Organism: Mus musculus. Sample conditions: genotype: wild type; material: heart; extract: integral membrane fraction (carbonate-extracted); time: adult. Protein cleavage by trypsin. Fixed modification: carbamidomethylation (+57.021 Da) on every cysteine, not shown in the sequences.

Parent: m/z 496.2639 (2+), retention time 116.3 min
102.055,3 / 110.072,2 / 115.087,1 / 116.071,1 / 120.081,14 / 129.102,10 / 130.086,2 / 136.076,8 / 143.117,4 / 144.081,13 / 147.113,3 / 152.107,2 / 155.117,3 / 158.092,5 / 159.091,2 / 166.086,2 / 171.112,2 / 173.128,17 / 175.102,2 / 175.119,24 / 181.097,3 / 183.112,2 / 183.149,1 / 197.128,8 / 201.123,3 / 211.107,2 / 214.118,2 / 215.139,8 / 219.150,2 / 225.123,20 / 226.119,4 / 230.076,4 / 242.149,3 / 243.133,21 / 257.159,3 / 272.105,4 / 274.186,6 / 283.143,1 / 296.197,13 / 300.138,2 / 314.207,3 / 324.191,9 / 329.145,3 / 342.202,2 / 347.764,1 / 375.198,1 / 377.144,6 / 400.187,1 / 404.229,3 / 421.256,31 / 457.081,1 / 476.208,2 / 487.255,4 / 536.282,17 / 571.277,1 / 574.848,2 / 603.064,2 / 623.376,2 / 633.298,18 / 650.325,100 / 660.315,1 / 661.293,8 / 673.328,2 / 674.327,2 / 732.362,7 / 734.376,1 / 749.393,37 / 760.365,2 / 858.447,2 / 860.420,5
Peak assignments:
y1 +R	175.119
y2 +V	274.186
y3 +F	421.256
y4 +D	536.282
y5 +N	650.325
y6 +V	749.393
y6(2+)	375.198
b2 +LT(fo)	243.133
b3 +V	342.202
b5 +ND	571.277
y1-NH3	158.092
y2-NH3	257.159
y3-NH3	404.229
y5-NH3	633.298
y6-NH3	732.362
y7-H2O	860.420
b2-H2O	225.123
b3-H2O	324.191
a2	215.139
a3	314.207
parent-H2O(2+)	487.255
internal-VN	214.118
internal-ND	230.076
internal-VND	329.145
internal-NDF	377.144
imm. F	120.081
ID: LT(fo)VNDFVR, 55%; else (fo)-LTVNDFVR, 35%
These differ only in where the modification sits.